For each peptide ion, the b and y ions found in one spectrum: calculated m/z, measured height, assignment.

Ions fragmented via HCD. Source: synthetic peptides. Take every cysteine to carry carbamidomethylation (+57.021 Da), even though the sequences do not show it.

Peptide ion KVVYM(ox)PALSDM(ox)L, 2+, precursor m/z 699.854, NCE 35
132.102	33	y(1)
228.171	22	b(2)
279.137	100	y(2)
327.239	43	b(3)
367.699	17	b(6)^2+
394.164	25	y(3)
403.217	41	b(7)^2+
459.760	7	b(8)^2+
481.196	26	y(4)
490.302	29	b(4)
503.276	5	b(9)^2+
594.280	16	y(5)
637.338	96	b(5)
762.370	43	y(7)
805.428	49	b(7)
918.512	35	b(8)
1005.544	7	b(9)
1120.571	47	b(10)

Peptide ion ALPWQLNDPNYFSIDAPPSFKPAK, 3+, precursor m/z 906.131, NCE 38
147.113	11	y(1)
185.128	11	b(2)
218.150	9	y(2)
282.181	6	b(3)
315.203	56	y(3)
339.203	2	y(6)^2+
387.729	14	y(7)^2+
436.255	34	y(8)^2+
443.298	25	y(4)
468.261	2	b(4)
471.774	1	y(9)^2+
590.366	8	y(5)
596.319	5	b(5)
629.346	4	y(12)^2+
677.398	8	y(6)
709.403	3	b(6)
774.451	38	y(7)
841.433	1	y(15)^2+
871.504	100	y(8)
938.473	2	b(8)
942.541	29	y(9)
1057.568	21	y(10)
1149.569	2	b(10)
1170.652	6	y(11)
1257.684	16	y(12)
1404.752	10	y(13)
1567.816	2	y(14)
1778.911	2	y(16)

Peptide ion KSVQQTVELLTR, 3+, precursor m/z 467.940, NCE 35
175.119	24	y(1)
195.129	2	y(3)^2+
216.134	3	b(2)
222.134	4	b(4)^2+
276.167	22	y(2)
286.164	4	b(5)^2+
315.203	6	b(3)
336.687	6	b(6)^2+
389.251	35	y(3)
416.250	2	y(7)^2+
443.261	12	b(4)
502.335	45	y(4)
571.320	11	b(5)
614.351	6	b(11)^2+
631.377	100	y(5)
672.367	17	b(6)
730.446	18	y(6)
771.436	6	b(7)
831.493	5	y(7)
900.479	5	b(8)

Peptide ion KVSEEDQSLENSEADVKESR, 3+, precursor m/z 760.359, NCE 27
175.119	14	y(1)
228.171	35	b(2)
260.148	7	y(4)^2+
262.151	85	y(2)
309.682	54	y(5)^2+
315.203	10	b(3)
367.196	16	y(6)^2+
391.194	46	y(3)
402.714	43	y(7)^2+
408.690	8	b(7)^2+
452.206	15	b(8)^2+
467.235	20	y(8)^2+
508.748	6	b(9)^2+
510.751	40	y(9)^2+
519.289	61	y(4)
567.773	51	y(10)^2+
573.270	27	b(10)^2+
573.288	27	b(5)
618.357	53	y(5)
630.291	10	b(11)^2+
632.294	32	y(11)^2+
673.807	33	b(12)^2+
688.315	30	b(6)
688.836	16	y(12)^2+
732.352	24	y(13)^2+
733.384	63	y(6)
738.328	6	b(13)^2+
773.847	3	b(14)^2+
796.382	25	y(14)^2+
804.421	96	y(7)
816.373	24	b(7)
831.360	8	b(15)^2+
853.895	24	y(15)^2+
903.405	49	b(8)
918.416	21	y(16)^2+
933.464	39	y(8)
982.938	13	y(17)^2+
1009.463	20	b(18)^2+
1016.490	35	b(9)
1020.496	41	y(9)
1026.454	100	y(18)^2+
1075.988	36	y(19)^2+
1134.539	38	y(10)
1145.532	29	b(10)
1259.575	6	b(11)
1263.581	19	y(11)
1346.607	2	b(12)
1376.665	2	y(12)

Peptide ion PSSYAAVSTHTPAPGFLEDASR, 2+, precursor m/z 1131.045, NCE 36
175.119	9	y(1)
185.092	6	b(2)
272.124	9	b(3)
333.188	38	y(3)
448.215	7	y(4)
506.225	8	b(5)
577.258	25	y(5)
577.262	25	b(6)
991.484	30	y(9)
1062.521	6	y(10)
1159.574	100	y(11)
1260.622	22	y(12)
1498.729	8	y(14)
1585.760	25	y(15)
1684.829	8	y(16)
1684.833	8	b(17)
1755.866	8	y(17)